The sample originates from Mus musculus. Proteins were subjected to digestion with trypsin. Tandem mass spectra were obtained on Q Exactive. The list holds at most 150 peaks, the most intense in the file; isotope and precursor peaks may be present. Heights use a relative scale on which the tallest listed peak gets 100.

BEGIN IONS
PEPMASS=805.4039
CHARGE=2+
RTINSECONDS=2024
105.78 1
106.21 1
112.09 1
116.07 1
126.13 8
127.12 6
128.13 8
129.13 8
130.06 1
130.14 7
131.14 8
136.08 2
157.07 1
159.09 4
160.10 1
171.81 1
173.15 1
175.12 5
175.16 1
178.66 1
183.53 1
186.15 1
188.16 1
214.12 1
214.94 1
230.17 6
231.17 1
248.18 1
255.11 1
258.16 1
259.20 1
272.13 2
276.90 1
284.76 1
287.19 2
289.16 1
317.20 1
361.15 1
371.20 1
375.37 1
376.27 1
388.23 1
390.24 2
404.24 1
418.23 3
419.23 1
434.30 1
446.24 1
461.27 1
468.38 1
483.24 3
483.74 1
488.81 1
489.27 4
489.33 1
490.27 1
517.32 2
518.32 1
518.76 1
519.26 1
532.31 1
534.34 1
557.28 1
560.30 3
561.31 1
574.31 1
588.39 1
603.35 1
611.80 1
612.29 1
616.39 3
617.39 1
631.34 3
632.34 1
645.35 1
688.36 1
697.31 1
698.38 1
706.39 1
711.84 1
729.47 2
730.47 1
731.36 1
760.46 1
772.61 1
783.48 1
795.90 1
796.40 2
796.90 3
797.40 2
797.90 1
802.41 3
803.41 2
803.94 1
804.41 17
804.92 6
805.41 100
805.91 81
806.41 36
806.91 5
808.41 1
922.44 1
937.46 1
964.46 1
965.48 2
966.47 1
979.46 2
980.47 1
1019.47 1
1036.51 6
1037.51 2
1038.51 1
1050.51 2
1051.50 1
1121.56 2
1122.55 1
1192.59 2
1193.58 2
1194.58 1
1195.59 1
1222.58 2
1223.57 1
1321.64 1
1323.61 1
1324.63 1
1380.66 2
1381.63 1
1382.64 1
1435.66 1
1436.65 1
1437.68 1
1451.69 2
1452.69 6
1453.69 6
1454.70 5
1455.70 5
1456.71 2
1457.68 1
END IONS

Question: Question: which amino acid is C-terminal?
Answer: Arginine, i.e. R.

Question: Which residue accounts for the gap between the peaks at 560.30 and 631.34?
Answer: The gap amounts to 71.04; the matching residue is alanine (A) at residue mass 71.04.

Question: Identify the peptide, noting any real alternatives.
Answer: [+229.1629]-GMAAAGNYAWVNR (99%)

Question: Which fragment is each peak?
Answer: [(112.09, "imm R-NH3"), (126.13, "tag reporter"), (127.12, "tag reporter"), (128.13, "tag reporter"), (129.13, "tag reporter"), (130.14, "tag reporter"), (131.14, "tag reporter"), (136.08, "imm Y"), (159.09, "imm W"), (160.10, "imm W 13C"), (175.12, "y1"), (214.12, "VN internal"), (230.17, "cleaved tag"), (231.17, "cleaved tag 13C"), (259.20, "a1"), (272.13, "y2-NH3"), (287.19, "b1"), (289.16, "y2"), (371.20, "y3-NH3"), (388.23, "y3"), (390.24, "a2"), (418.23, "b2"), (419.23, "b2 13C"), (461.27, "a3"), (489.27, "b3"), (532.31, "a4"), (557.28, "y4-NH3"), (560.30, "b4"), (561.31, "b4 13C"), (574.31, "y4"), (603.35, "a5"), (631.34, "b5"), (632.34, "b5 13C"), (645.35, "y5"), (688.36, "b6"), (796.40, "precursor-H2O++"), (796.90, "precursor-NH3++"), (797.40, "precursor-NH3++ 13C"), (797.90, "precursor-NH3++ 13C2"), (802.41, "b7"), (803.41, "b7 13C"), (805.41, "precursor++"), (805.91, "precursor++ 13C"), (806.41, "precursor++ 13C2"), (806.91, "precursor++ 13C3"), (808.41, "y6"), (922.44, "y7"), (965.48, "b8"), (979.46, "y8"), (980.47, "y8 13C"), (1019.47, "b9-NH3"), (1036.51, "b9"), (1037.51, "b9 13C"), (1038.51, "b9 13C2"), (1050.51, "y9"), (1121.56, "y10"), (1192.59, "y11"), (1193.58, "y11 13C"), (1194.58, "y11 13C2"), (1195.59, "y11 13C3"), (1222.58, "b10"), (1223.57, "b10 13C"), (1321.64, "b11"), (1323.61, "y12")]